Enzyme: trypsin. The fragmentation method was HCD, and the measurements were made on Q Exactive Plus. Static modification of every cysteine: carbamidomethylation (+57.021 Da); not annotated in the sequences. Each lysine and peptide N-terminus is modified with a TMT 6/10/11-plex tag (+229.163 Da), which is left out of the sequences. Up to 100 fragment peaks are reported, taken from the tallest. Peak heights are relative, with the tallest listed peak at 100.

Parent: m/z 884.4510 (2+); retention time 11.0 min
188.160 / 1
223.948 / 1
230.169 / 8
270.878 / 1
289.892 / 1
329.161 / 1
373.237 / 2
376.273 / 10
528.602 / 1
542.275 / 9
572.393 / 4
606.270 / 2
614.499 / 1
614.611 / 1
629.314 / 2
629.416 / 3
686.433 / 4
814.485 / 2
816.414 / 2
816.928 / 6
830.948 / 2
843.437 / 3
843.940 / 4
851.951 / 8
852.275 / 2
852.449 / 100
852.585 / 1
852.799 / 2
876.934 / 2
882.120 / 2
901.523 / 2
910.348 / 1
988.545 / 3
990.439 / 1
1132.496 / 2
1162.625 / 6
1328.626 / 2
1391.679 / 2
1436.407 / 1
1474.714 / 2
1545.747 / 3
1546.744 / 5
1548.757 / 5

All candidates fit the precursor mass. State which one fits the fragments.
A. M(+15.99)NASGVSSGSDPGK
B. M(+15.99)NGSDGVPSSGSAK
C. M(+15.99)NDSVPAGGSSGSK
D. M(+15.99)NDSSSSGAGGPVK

The answer is M(+15.99)NDSSSSGAGGPVK, option D. Matching the b and y ions to the spectrum gives 2 for A, 2 for B, 4 for C and 10 for D.

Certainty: 99%
Peak identities: 376.273 y1 +K; 572.393 y3 +PV; 629.416 y4 +G; 686.433 y5 +G; 814.485 y7 +GA; 901.523 y8 +S; 988.545 y9 +S; 1162.625 y11 +SS; 1391.679 y13 +ND; 606.270 b3 +M(+15.99)ND; 542.275 b3-CH4SO; 1132.496 b11-CH4SO; 852.449 p-CH4SO++; 230.169 tag ion